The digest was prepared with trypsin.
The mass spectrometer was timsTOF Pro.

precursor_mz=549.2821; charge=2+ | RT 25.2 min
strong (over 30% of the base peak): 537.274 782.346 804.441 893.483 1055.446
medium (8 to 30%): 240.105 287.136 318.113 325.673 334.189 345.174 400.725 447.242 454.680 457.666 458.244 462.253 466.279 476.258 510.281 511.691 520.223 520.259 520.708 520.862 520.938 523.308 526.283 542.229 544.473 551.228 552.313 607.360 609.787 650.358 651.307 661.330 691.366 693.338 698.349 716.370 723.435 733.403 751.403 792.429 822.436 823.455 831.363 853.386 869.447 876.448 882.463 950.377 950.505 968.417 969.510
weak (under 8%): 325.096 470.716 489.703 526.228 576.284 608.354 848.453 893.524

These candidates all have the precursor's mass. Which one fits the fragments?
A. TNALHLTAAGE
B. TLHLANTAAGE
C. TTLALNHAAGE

The answer is TNALHLTAAGE, option A. In terms of matched b and y ions, the counts are 10 for A, 6 for B and 5 for C.

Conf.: very strong, 99%
Marked peaks: 287.14: b3, 447.24: b9++, 520.26: b5-NH3, 537.27: b5, 650.36: b6, 698.35: y7, 733.40: b7-H2O, 751.40: b7, 804.44: b8-H2O, 822.44: b8, 876.45: b9-NH3, 882.46: y9, 893.48: b9, 950.51: b10